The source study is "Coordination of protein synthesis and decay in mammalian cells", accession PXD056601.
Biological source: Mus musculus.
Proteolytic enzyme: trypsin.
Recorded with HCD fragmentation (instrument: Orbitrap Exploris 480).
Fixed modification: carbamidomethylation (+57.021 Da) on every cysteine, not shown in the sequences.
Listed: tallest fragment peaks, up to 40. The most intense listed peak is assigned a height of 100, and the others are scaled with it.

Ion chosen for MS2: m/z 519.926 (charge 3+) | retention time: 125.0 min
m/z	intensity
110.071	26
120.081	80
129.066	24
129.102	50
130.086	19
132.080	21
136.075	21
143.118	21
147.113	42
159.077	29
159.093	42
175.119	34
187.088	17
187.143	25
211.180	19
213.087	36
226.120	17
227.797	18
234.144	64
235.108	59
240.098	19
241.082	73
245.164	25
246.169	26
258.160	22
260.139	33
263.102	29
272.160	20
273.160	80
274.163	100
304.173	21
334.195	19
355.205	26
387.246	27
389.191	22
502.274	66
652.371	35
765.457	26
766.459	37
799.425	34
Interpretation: TWWDAVCTLIHR - 0.60
Observed mass: 1556.756 Da
Peak annotations:
110.071	26	H immonium
120.081	80	n/a
129.066	24	n/a
129.102	50	n/a
130.086	19	n/a
132.080	21	n/a
136.075	21	n/a
143.118	21	n/a
147.113	42	n/a
159.077	29	n/a
159.093	42	W immonium
175.119	34	y1
187.088	17	n/a
187.143	25	n/a
211.180	19	n/a
213.087	36	n/a
226.120	17	n/a
227.797	18	n/a
234.144	64	n/a
235.108	59	n/a
240.098	19	n/a
241.082	73	n/a
245.164	25	n/a
246.169	26	n/a
258.160	22	n/a
260.139	33	a2
263.102	29	n/a
272.160	20	n/a
273.160	80	n/a
274.163	100	n/a
304.173	21	n/a
334.195	19	n/a
355.205	26	n/a
387.246	27	n/a
389.191	22	n/a
502.274	66	n/a
652.371	35	n/a
765.457	26	n/a
766.459	37	n/a
799.425	34	y6